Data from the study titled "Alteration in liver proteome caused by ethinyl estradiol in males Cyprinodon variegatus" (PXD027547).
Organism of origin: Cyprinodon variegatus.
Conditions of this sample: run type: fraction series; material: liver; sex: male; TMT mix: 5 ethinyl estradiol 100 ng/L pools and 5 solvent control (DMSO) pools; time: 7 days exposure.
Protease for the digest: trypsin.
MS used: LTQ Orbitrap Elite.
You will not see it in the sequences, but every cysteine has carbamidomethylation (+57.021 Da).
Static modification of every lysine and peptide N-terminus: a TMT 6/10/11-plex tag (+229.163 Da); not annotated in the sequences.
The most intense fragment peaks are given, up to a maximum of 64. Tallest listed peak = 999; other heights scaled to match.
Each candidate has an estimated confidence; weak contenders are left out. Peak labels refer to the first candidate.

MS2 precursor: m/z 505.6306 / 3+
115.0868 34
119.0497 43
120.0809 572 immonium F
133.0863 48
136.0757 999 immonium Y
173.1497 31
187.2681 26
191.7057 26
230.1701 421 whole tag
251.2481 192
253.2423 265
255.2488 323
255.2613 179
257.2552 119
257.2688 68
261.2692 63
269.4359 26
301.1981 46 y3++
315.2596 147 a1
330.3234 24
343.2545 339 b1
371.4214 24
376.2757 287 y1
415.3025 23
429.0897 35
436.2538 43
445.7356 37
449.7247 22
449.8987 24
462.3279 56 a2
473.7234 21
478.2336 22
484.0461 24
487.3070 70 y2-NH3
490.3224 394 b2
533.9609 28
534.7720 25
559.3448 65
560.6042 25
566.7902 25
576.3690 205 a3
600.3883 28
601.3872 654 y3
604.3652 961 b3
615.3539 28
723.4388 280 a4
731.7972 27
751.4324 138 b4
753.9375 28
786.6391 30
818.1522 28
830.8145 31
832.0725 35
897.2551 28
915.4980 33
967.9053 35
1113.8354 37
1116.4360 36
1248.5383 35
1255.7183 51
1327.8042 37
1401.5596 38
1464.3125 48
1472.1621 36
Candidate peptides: {"IFNFYPQK": "95%"}
Molecular formula: C69[13C]8H113N13[15N]2O16; Monoisotopic mass: 1513.8699 Da; Precursor error: +0.1 ppm; Share of listed intensity explained: 69%; Backbone bonds with an ion: 6 of 7; Observed mass: 1513.870 Da; Residues whose order the peaks leave open: P6-Q7